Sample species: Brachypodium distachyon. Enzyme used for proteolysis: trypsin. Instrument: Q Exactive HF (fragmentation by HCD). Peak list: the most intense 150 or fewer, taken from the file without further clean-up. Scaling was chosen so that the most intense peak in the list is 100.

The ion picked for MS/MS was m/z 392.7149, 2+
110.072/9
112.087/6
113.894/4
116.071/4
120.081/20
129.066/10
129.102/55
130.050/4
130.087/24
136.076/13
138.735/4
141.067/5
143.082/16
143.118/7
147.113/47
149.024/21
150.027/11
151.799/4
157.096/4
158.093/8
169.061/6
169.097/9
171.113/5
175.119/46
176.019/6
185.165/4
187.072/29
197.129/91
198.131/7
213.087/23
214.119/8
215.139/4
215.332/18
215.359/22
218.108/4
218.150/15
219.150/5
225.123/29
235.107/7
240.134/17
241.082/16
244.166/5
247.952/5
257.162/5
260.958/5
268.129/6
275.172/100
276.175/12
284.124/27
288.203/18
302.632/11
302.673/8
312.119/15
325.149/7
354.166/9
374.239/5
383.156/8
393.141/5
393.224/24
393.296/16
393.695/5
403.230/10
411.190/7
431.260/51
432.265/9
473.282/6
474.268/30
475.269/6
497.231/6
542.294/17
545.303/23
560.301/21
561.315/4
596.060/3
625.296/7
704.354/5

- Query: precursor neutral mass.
  In daltons, 783.415, from (m/z − 1.00728) × 2.

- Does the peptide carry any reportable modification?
  Yes. To report: cyclisation to pyroglutamate on the N-terminus.

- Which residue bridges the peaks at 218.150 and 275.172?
  For a gap of 57.022, the match is glycine (G), with residue mass 57.021.

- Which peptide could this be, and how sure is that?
  [Gln->pyro-Glu]-QLEGVGAK
Confidence in the match: 99%

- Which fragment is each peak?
    147.113 y1+
  218.150 y2+
  275.172 y3+
  374.239 y4+
  431.260 y5+
  560.301 y6+
  225.123 b2+
  354.166 b3+
  411.190 b4+
  129.102 y1-H2O+
  130.087 y1-NH3+
  257.162 y3-H2O+
  542.294 y6-H2O+
  197.129 a2+
  214.119 internal GVG
  198.131 a2+ isotope
  276.175 y3+ isotope
  432.265 y5+ isotope

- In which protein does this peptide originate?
  Ribosomal protein L7/L12 C-terminal domain-containing protein (LOC100846704, I1HQ35), residues 165 to 172.